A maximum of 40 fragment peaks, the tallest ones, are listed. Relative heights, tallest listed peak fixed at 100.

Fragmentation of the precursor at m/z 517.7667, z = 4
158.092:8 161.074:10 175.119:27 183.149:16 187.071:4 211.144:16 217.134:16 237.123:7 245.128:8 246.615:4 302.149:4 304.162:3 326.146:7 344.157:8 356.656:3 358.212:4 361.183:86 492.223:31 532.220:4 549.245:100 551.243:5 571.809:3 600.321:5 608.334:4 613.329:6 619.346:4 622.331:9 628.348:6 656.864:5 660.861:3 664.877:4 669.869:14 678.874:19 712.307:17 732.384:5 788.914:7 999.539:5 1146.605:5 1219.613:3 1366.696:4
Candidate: LPFGGKRPPFGTTYGMGER, almost certain
Chemical formula: C94H142N26O25S; Calculated monoisotopic mass: 2067.0360 Da; Mass error: +0.8 ppm; Intensity explained: 82%; Bond coverage: 9 of 18; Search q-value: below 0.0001; Observed mass: 2067.038 Da
Fragment matches:
y5	549.245
y3	361.183
y4	492.223
y1	175.119
b13^2	678.874
y6	712.307
b2	211.144
internal PF-CO	217.134
a2	183.149
b13-H2O^2	669.869
internal PF	245.128
y1-NH3	158.092
y3-NH3	344.157
b15^2	788.914
b12^2	628.348
b12-H2O^2	619.346
y4^2	246.615
internal GE	187.071
y5-NH3	532.220
internal PFG	302.149
b3	358.212
y6^2	356.656
y2	304.162

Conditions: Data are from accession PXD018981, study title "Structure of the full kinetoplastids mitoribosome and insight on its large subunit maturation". Species listed for the study: Leishmania tarentolae and Trypanosoma cruzi cruzi. Protease: trypsin. Note that the data were acquired on Q Exactive with HCD fragmentation.